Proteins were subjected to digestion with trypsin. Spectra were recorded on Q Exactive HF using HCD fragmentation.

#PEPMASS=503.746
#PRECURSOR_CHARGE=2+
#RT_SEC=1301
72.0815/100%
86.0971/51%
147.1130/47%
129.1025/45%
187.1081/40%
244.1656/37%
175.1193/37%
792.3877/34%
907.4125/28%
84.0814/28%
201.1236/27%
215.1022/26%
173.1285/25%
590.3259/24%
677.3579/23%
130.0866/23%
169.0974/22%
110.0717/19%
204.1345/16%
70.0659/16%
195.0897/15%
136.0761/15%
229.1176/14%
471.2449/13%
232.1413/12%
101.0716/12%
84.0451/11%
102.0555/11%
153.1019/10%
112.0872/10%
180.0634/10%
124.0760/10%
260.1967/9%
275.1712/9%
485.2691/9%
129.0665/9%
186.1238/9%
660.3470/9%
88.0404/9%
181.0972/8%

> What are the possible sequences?
VDDSSGTIGR (99%)

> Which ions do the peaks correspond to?
72.0815 [immonium V]; 86.0971 [immonium L/I]; 187.1081 [a2+]; 175.1193 [y1+]; 792.3877 [y8+]; 907.4125 [y9+]; 215.1022 [b2+]; 590.3259 [y6+]; 677.3579 [y7+]; 232.1413 [y2+]; 112.0872 [immonium R-NH3]; 88.0404 [immonium D]

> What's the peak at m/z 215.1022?
m/z 215.1022 corresponds to b2+, i.e. the first 2 residues (VD), charge 1+.

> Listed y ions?
y1, y2, y6, y7, y8 and y9.